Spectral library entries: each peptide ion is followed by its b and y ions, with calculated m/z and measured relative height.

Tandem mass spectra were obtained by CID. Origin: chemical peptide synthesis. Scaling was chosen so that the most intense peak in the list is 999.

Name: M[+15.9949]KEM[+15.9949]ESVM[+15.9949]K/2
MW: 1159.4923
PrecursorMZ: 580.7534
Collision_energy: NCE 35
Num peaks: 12
276.138 100 b2
294.148 300 y2
305.149 100 y5^2
405.180 100 b3
480.249 999 y4
552.216 400 b4
609.291 200 y5
681.258 200 b5
756.327 599 y6
867.359 200 b7
885.369 400 y7
1014.394 100 b8

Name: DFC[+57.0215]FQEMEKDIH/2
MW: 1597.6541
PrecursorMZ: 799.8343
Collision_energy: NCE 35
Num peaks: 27
263.103 26 b2
269.161 272 y2
384.188 78 y3
423.133 195 b3
451.208 13 y7^2
512.283 195 y4
515.237 26 y8^2
570.202 91 b4
588.771 65 y9^2
608.244 39 b9^2
641.325 182 y5
665.758 143 b10^2
668.787 532 y10^2
698.260 104 b5
722.300 143 b11^2
742.321 999 y11^2
772.366 843 y6
827.303 156 b6
901.408 272 y7
958.343 117 b7
1029.467 156 y8
1087.386 169 b8
1176.535 195 y9
1215.481 65 b9
1330.508 726 b10
1336.566 52 y10
1443.592 700 b11

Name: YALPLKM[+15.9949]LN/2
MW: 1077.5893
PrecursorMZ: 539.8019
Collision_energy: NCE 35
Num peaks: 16
235.108 390 b2
246.145 20 y2
348.192 330 b3
366.210 180 y6^2
393.180 10 y3
417.233 20 b7^2
422.752 360 y7^2
445.245 20 b4
473.775 110 b8^2
521.275 120 y4
558.329 20 b5
634.359 10 y5
731.412 999 y6
833.459 40 b7
844.496 100 y7
946.543 150 b8

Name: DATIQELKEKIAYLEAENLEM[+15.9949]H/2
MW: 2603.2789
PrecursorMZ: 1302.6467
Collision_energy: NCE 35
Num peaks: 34
545.239 118 y4
658.304 176 b6
659.282 353 y5
724.840 118 y12^2
771.388 294 b7
788.324 176 y6
859.361 646 y7
988.404 529 y8
1028.526 646 b9
1030.531 118 b18^2
1038.520 294 y17^2
1087.073 118 b19^2
1101.488 823 y9
1102.549 588 y18^2
1151.594 353 b20^2
1156.621 588 b10
1159.091 176 y19^2
1209.615 176 y20^2
1225.112 118 b21^2
1245.133 881 y21^2
1264.551 881 y10
1269.705 764 b11
1335.589 999 y11
1340.742 940 b12
1448.673 529 y12
1503.805 881 b13
1576.768 353 y13
1616.889 881 b14
1705.810 353 y14
1745.932 646 b15
1816.969 294 b16
1833.905 176 y15
1946.012 353 b17
1946.989 529 y16

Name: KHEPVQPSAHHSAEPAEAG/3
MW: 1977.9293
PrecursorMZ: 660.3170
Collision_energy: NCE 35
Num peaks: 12
444.209 149 y5
624.815 15 b11^2
630.784 30 y13^2
703.850 119 b13^2
719.383 30 b6
768.371 492 b14^2
792.874 60 y16^2
816.898 45 b15^2
852.416 492 b16^2
857.395 30 y17^2
916.937 999 b17^2
925.924 179 y18^2

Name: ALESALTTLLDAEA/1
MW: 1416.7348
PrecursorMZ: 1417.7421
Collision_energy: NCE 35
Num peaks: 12
585.324 20 b6
686.372 30 b7
732.377 20 y7
787.420 60 b8
833.425 20 y8
900.504 180 b9
946.509 10 y9
1013.588 310 b10
1017.546 10 y10
1128.615 260 b11
1199.652 490 b12
1328.694 999 b13

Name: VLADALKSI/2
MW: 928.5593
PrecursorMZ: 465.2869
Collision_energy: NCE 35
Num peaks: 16
213.160 350 b2
219.134 120 y2
284.197 70 b3
347.229 100 y3
359.211 10 y7^2
399.224 70 b4
399.740 30 b8^2
415.753 20 y8^2
470.261 20 b5
531.350 90 y5
583.345 130 b6
646.377 190 y6
711.440 140 b7
717.414 999 y7
798.472 110 b8
830.498 40 y8

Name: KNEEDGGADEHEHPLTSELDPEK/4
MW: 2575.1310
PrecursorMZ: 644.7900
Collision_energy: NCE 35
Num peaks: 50
276.155 10 y2
337.143 20 b6^2
372.188 20 b3
373.208 589 y3
459.724 20 y8^2
483.527 30 b13^3
488.235 40 y4
511.251 30 y13^3
516.266 90 y9^2
523.207 20 b10^2
553.573 260 b15^3
554.265 90 y14^3
564.793 300 y10^2
587.255 120 b16^3
591.737 40 b11^2
592.608 50 y15^3
601.319 130 y5
616.257 130 b5
633.322 50 y11^2
654.301 50 y18^3
656.258 40 b12^2
659.280 150 b18^3
692.643 30 y19^3
696.975 80 b19^3
697.844 20 y12^2
724.787 549 b13^2
730.362 100 y6
735.657 999 y20^3
766.373 80 y13^2
767.668 20 b21^3
773.314 20 b14^2
778.672 40 y21^3
801.337 20 b8
810.682 110 b22^3
816.686 270 y22^3
817.394 240 y7
829.856 120 b15^2
830.894 50 y14^2
880.380 60 b16^2
888.408 80 y15^2
916.364 110 b9
918.441 480 y8
923.926 30 y16^2
980.948 40 y18^2
988.417 90 b18^2
1031.526 20 y9
1038.461 170 y19^2
1045.407 40 b10
1102.472 70 b20^2
1128.578 30 y10

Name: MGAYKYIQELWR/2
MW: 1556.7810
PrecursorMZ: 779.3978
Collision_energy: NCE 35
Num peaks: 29
260.106 200 b3
357.668 20 b6^2
361.198 250 y2
423.170 150 b4
474.282 160 y3
478.239 40 b8^2
504.269 30 y7^2
542.760 40 b9^2
551.265 90 b5
568.317 330 y8^2
599.302 60 b10^2
603.325 110 y4
649.848 569 y9^2
685.367 350 y10^2
692.342 60 b11^2
713.878 619 y11^2
714.328 210 b6
731.383 579 y5
827.412 100 b7
844.468 110 y6
955.471 90 b8
1007.531 90 y7
1084.513 20 b9
1135.626 999 y8
1197.597 30 b10
1298.689 200 y9
1369.726 30 y10
1383.677 20 b11
1426.748 50 y11